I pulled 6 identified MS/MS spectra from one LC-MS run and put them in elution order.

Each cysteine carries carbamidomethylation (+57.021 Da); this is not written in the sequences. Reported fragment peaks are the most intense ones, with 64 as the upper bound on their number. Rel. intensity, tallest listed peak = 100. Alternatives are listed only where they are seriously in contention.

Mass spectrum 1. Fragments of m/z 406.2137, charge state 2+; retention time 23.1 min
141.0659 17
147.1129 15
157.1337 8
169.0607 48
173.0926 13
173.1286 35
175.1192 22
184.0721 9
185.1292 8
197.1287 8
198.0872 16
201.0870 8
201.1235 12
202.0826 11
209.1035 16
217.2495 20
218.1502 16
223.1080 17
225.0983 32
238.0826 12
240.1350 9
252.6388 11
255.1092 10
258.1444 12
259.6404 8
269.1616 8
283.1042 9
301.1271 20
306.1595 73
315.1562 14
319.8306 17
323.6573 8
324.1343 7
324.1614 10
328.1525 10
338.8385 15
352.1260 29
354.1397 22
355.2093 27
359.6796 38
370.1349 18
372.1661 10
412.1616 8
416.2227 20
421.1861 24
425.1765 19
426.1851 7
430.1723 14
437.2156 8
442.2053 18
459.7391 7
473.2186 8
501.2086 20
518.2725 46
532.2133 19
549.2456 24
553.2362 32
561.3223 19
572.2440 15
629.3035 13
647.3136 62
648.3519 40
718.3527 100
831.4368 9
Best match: YSTALEK
Probability: 0.90
Modified residues: none | Order not fixed by the main ion series: T3-E6
Ion assignments:
141.0659 17 unknown
147.1129 15 y1
157.1337 8 unknown
169.0607 48 unknown
173.0926 13 unknown
173.1286 35 unknown
175.1192 22 unknown
184.0721 9 unknown
185.1292 8 unknown
197.1287 8 unknown
198.0872 16 unknown
201.0870 8 unknown
201.1235 12 unknown
202.0826 11 unknown
209.1035 16 unknown
217.2495 20 unknown
218.1502 16 unknown
223.1080 17 a2
225.0983 32 unknown
238.0826 12 unknown
240.1350 9 unknown
252.6388 11 unknown
255.1092 10 unknown
258.1444 12 y2-18
259.6404 8 unknown
269.1616 8 unknown
283.1042 9 unknown
301.1271 20 unknown
306.1595 73 unknown
315.1562 14 unknown
319.8306 17 unknown
323.6573 8 unknown
324.1343 7 unknown
324.1614 10 a3
328.1525 10 unknown
338.8385 15 unknown
352.1260 29 unknown
354.1397 22 unknown
355.2093 27 unknown
359.6796 38 unknown
370.1349 18 unknown
372.1661 10 unknown
412.1616 8 unknown
416.2227 20 unknown
421.1861 24 unknown
425.1765 19 unknown
426.1851 7 unknown
430.1723 14 unknown
437.2156 8 unknown
442.2053 18 unknown
459.7391 7 unknown
473.2186 8 unknown
501.2086 20 unknown
518.2725 46 unknown
532.2133 19 unknown
549.2456 24 unknown
553.2362 32 unknown
561.3223 19 y5
572.2440 15 unknown
629.3035 13 unknown
647.3136 62 b6-18
648.3519 40 y6
718.3527 100 unknown
831.4368 9 unknown
Looks chimeric with: EGGGSLAEYHAK [z=3] - y2 218.1502, y3 355.2093, y4 518.2725, y6 718.3527, y7 831.4368

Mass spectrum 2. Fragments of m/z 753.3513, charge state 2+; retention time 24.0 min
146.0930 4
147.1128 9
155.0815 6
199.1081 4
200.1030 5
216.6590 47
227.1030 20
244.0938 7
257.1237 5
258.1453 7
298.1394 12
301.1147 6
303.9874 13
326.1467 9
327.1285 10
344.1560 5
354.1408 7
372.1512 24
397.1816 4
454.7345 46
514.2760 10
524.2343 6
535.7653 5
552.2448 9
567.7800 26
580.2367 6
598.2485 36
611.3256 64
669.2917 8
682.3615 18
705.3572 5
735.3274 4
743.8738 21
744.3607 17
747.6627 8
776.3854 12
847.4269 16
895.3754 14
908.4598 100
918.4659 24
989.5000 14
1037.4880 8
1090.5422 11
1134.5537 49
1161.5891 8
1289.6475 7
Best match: AGAGDPEPEAPPGQGR
Probability: 0.99
Modified residues: none | Order not fixed by the main ion series: A1-A3, P8-E9, P12-R16
Ion assignments:
146.0930 4 unknown
147.1128 9 unknown
155.0815 6 internal PG
199.1081 4 internal PE-28
200.1030 5 b3
216.6590 47 unknown
227.1030 20 internal PE
244.0938 7 internal AGD
257.1237 5 b4
258.1453 7 unknown
298.1394 12 internal PEA
301.1147 6 internal GAGD
303.9874 13 unknown
326.1467 9 unknown
327.1285 10 unknown
344.1560 5 a5
354.1408 7 b5-18
372.1512 24 b5
397.1816 4 unknown
454.7345 46 y9(2+)
514.2760 10 y5
524.2343 6 internal PEPEA
535.7653 5 unknown
552.2448 9 unknown
567.7800 26 y11(2+)
580.2367 6 b7-18
598.2485 36 b7
611.3256 64 y6
669.2917 8 unknown
682.3615 18 y7
705.3572 5 unknown
735.3274 4 unknown
743.8738 21 unknown
744.3607 17 unknown
747.6627 8 unknown
776.3854 12 unknown
847.4269 16 unknown
895.3754 14 b10
908.4598 100 y9
918.4659 24 unknown
989.5000 14 unknown
1037.4880 8 y10
1090.5422 11 unknown
1134.5537 49 y11
1161.5891 8 unknown
1289.6475 7 unknown

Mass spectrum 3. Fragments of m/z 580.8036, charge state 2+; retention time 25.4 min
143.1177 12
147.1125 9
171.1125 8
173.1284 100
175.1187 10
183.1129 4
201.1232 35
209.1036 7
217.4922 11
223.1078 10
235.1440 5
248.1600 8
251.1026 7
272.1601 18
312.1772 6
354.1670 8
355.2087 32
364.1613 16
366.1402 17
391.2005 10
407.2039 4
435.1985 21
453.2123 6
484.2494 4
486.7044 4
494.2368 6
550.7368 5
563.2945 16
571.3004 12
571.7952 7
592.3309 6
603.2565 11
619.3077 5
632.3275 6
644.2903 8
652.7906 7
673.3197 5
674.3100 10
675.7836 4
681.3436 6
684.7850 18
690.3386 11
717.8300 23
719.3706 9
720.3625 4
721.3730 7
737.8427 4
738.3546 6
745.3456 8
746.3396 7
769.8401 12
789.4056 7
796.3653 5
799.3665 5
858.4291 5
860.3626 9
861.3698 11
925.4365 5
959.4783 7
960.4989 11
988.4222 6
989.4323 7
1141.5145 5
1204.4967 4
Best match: VTENVVQPM[+15.9949]K
Probability: 0.90
Modified residues: oxidation on M9 | Order not fixed by the main ion series: V1-T2, E3-Q7, P8-M9
Ion assignments:
143.1177 12 unknown
147.1125 9 y1
171.1125 8 unknown
173.1284 100 a2
175.1187 10 unknown
183.1129 4 b2-18
201.1232 35 b2
209.1036 7 unknown
217.4922 11 unknown
223.1078 10 unknown
235.1440 5 unknown
248.1600 8 unknown
251.1026 7 unknown
272.1601 18 unknown
312.1772 6 unknown
354.1670 8 unknown
355.2087 32 unknown
364.1613 16 unknown
366.1402 17 unknown
391.2005 10 y3
407.2039 4 unknown
435.1985 21 unknown
453.2123 6 unknown
484.2494 4 unknown
486.7044 4 unknown
494.2368 6 unknown
550.7368 5 unknown
563.2945 16 unknown
571.3004 12 unknown
571.7952 7 prec-18(2+)
592.3309 6 unknown
603.2565 11 unknown
619.3077 5 unknown
632.3275 6 unknown
644.2903 8 unknown
652.7906 7 unknown
673.3197 5 unknown
674.3100 10 unknown
675.7836 4 unknown
681.3436 6 unknown
684.7850 18 unknown
690.3386 11 unknown
717.8300 23 unknown
719.3706 9 unknown
720.3625 4 unknown
721.3730 7 unknown
737.8427 4 unknown
738.3546 6 unknown
745.3456 8 unknown
746.3396 7 unknown
769.8401 12 unknown
789.4056 7 unknown
796.3653 5 unknown
799.3665 5 unknown
858.4291 5 unknown
860.3626 9 unknown
861.3698 11 unknown
925.4365 5 unknown
959.4783 7 unknown
960.4989 11 y8
988.4222 6 unknown
989.4323 7 unknown
1141.5145 5 unknown
1204.4967 4 unknown
Looks chimeric with: GSYSCEVTHEGSTVTK [z=3] - y2 248.1600, y6 592.3309, y7 721.3730, y8 858.4291, y9 959.4783

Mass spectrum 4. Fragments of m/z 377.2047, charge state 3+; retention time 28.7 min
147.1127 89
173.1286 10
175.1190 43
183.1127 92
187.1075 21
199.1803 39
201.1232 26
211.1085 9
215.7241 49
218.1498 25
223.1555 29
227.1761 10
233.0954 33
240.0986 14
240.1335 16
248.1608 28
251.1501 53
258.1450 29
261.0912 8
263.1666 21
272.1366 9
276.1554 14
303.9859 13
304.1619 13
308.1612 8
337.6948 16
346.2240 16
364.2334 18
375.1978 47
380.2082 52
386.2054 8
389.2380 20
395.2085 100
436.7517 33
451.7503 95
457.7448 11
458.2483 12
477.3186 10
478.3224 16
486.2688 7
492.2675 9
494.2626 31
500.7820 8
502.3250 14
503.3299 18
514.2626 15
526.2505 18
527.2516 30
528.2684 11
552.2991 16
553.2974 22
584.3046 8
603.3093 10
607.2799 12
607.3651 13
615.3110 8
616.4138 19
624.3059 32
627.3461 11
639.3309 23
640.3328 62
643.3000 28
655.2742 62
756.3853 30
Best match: EQIRDLAER
Probability: 0.99
Modified residues: none | Order not fixed by the main ion series: D5-L6
Ion assignments:
147.1127 89 unknown
173.1286 10 unknown
175.1190 43 y1
183.1127 92 unknown
187.1075 21 unknown
199.1803 39 unknown
201.1232 26 unknown
211.1085 9 unknown
215.7241 49 unknown
218.1498 25 unknown
223.1555 29 unknown
227.1761 10 unknown
233.0954 33 unknown
240.0986 14 b2-18
240.1335 16 unknown
248.1608 28 unknown
251.1501 53 unknown
258.1450 29 unknown
261.0912 8 unknown
263.1666 21 unknown
272.1366 9 unknown
276.1554 14 unknown
303.9859 13 unknown
304.1619 13 y2
308.1612 8 unknown
337.6948 16 unknown
346.2240 16 unknown
364.2334 18 unknown
375.1978 47 y3
380.2082 52 y6(2+)
386.2054 8 unknown
389.2380 20 unknown
395.2085 100 unknown
436.7517 33 y7(2+)
451.7503 95 unknown
457.7448 11 unknown
458.2483 12 unknown
477.3186 10 unknown
478.3224 16 unknown
486.2688 7 unknown
492.2675 9 y8-17(2+)
494.2626 31 unknown
500.7820 8 y8(2+)
502.3250 14 unknown
503.3299 18 unknown
514.2626 15 unknown
526.2505 18 unknown
527.2516 30 unknown
528.2684 11 unknown
552.2991 16 unknown
553.2974 22 unknown
584.3046 8 unknown
603.3093 10 y5
607.2799 12 unknown
607.3651 13 unknown
615.3110 8 unknown
616.4138 19 unknown
624.3059 32 b5-18
627.3461 11 unknown
639.3309 23 unknown
640.3328 62 unknown
643.3000 28 unknown
655.2742 62 unknown
756.3853 30 unknown

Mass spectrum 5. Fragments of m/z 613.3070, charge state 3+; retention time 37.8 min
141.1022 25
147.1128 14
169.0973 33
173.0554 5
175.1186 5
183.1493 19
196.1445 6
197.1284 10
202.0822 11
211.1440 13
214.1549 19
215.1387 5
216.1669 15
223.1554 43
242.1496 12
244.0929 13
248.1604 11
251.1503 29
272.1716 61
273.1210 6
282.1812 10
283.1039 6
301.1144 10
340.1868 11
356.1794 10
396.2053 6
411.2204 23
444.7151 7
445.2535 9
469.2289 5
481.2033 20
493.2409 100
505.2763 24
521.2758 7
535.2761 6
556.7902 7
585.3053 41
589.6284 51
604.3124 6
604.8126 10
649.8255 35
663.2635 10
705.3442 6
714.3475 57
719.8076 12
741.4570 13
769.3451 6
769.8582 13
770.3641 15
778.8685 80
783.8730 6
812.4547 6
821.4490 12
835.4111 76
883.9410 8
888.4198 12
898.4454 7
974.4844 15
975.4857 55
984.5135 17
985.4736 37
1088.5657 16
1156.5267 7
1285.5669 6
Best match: APLEEEGAAAGADRVEPR
Probability: 0.99
Modified residues: none | Order not fixed by the main ion series: A9-E16
Ion assignments:
141.1022 25 a2
147.1128 14 unknown
169.0973 33 b2
173.0554 5 unknown
175.1186 5 y1
183.1493 19 internal PL-28
196.1445 6 unknown
197.1284 10 unknown
202.0822 11 unknown
211.1440 13 internal PL
214.1549 19 unknown
215.1387 5 unknown
216.1669 15 unknown
223.1554 43 unknown
242.1496 12 unknown
244.0929 13 internal GAD
248.1604 11 unknown
251.1503 29 unknown
272.1716 61 y2
273.1210 6 unknown
282.1812 10 b3
283.1039 6 unknown
301.1144 10 unknown
340.1868 11 internal PLE
356.1794 10 unknown
396.2053 6 unknown
411.2204 23 b4
444.7151 7 unknown
445.2535 9 unknown
469.2289 5 internal PLEE
481.2033 20 unknown
493.2409 100 unknown
505.2763 24 unknown
521.2758 7 y10(2+)
535.2761 6 unknown
556.7902 7 y11(2+)
585.3053 41 y12(2+)
589.6284 51 y17(3+)
604.3124 6 unknown
604.8126 10 unknown
649.8255 35 y13(2+)
663.2635 10 unknown
705.3442 6 y14-18(2+)
714.3475 57 y14(2+)
719.8076 12 unknown
741.4570 13 unknown
769.3451 6 unknown
769.8582 13 y15-18(2+)
770.3641 15 y15-18(2+) iso1
778.8685 80 y15(2+)
783.8730 6 b16(2+)
812.4547 6 unknown
821.4490 12 unknown
835.4111 76 y16(2+)
883.9410 8 y17(2+)
888.4198 12 unknown
898.4454 7 unknown
974.4844 15 unknown
975.4857 55 unknown
984.5135 17 unknown
985.4736 37 unknown
1088.5657 16 unknown
1156.5267 7 unknown
1285.5669 6 unknown

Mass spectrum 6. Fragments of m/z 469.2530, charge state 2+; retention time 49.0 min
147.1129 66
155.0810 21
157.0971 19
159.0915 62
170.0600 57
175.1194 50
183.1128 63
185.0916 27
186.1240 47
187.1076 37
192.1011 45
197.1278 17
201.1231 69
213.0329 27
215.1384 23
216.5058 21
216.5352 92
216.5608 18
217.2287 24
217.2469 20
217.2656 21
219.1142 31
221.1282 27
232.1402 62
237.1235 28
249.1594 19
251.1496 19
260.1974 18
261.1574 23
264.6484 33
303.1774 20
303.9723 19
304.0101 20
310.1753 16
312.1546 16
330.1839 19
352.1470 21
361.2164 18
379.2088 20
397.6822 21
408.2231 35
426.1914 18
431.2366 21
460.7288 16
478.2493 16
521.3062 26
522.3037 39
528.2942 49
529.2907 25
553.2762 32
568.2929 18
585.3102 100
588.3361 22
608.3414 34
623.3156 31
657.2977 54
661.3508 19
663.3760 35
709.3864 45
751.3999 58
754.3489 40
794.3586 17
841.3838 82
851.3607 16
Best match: EVTSLFNK
Probability: 0.90
Modified residues: none | Order not fixed by the main ion series: E1-V2
Ion assignments:
147.1129 66 y1
155.0810 21 unknown
157.0971 19 unknown
159.0915 62 unknown
170.0600 57 unknown
175.1194 50 unknown
183.1128 63 unknown
185.0916 27 unknown
186.1240 47 unknown
187.1076 37 unknown
192.1011 45 unknown
197.1278 17 unknown
201.1231 69 a2
213.0329 27 unknown
215.1384 23 unknown
216.5058 21 unknown
216.5352 92 unknown
216.5608 18 unknown
217.2287 24 unknown
217.2469 20 unknown
217.2656 21 unknown
219.1142 31 unknown
221.1282 27 unknown
232.1402 62 unknown
237.1235 28 unknown
249.1594 19 unknown
251.1496 19 unknown
260.1974 18 unknown
261.1574 23 y2
264.6484 33 unknown
303.1774 20 unknown
303.9723 19 unknown
304.0101 20 unknown
310.1753 16 unknown
312.1546 16 b3-18
330.1839 19 unknown
352.1470 21 unknown
361.2164 18 unknown
379.2088 20 unknown
397.6822 21 unknown
408.2231 35 y3
426.1914 18 unknown
431.2366 21 unknown
460.7288 16 unknown
478.2493 16 unknown
521.3062 26 y4
522.3037 39 unknown
528.2942 49 unknown
529.2907 25 unknown
553.2762 32 unknown
568.2929 18 unknown
585.3102 100 unknown
588.3361 22 unknown
608.3414 34 y5
623.3156 31 unknown
657.2977 54 unknown
661.3508 19 unknown
663.3760 35 unknown
709.3864 45 y6
751.3999 58 unknown
754.3489 40 unknown
794.3586 17 unknown
841.3838 82 unknown
851.3607 16 unknown

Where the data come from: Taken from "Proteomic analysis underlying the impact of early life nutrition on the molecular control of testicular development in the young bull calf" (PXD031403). Material from Bos taurus was analysed. The protease here was trypsin. These are HCD spectra acquired on Q Exactive.